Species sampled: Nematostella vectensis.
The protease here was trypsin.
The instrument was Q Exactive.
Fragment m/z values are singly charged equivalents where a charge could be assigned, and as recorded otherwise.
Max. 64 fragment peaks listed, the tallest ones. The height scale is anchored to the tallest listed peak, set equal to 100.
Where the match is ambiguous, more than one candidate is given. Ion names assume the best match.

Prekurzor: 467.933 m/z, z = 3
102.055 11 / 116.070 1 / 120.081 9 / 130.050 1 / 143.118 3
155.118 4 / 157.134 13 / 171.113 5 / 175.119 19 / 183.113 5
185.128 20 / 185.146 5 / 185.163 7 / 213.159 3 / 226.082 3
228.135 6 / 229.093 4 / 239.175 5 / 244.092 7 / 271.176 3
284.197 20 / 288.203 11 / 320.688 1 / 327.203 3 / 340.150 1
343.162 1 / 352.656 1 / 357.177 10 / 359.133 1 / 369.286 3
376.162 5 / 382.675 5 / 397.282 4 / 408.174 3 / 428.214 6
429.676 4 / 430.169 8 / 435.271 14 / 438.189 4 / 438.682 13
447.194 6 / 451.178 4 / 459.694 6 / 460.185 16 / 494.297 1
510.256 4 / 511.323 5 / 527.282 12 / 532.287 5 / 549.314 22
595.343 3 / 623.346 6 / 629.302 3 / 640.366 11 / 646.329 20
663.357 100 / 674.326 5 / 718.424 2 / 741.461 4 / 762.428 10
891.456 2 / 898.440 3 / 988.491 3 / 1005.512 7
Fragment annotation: y1 = 175.12 | y2 = 288.20 | y3 = 435.27 | y4 = 549.31 | y5 = 663.36 | y6 = 762.43 | y8 = 1005.51 | b2 = 185.13 | b3 = 284.20 | b4 = 397.28 | b5 = 511.32 | b6 = 640.37 | y2-NH3 = 271.18 | y4-NH3 = 532.29 | y5-NH3 = 646.33 | y8-NH3 = 988.49 | b5-NH3 = 494.30 | b6-NH3 = 623.35 | a2 = 157.13 | a4 = 369.29 | int. AV-CO = 143.12 | int. AV = 171.11 | int. VI = 213.16 | int. NE-H2O = 226.08 | int. IN = 228.14 | int. NN = 229.09 | int. NE = 244.09 | int. VIN = 327.20 | int. NEV = 343.16 | int. INE = 357.18 | int. NNF = 376.16 | Imm-E = 102.06 | Imm-F = 120.08
Hits: {"IAVINEVNNFLR": "very high"}
Modifications: none; Elemental formula: C63H104N18O18; Theoretical neutral mass: 1400.7776 Da; Matched intensity: 72%; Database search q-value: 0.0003; Protein: Uncharacterized protein (NEMVEDRAFT_v1g236715, A7RX67)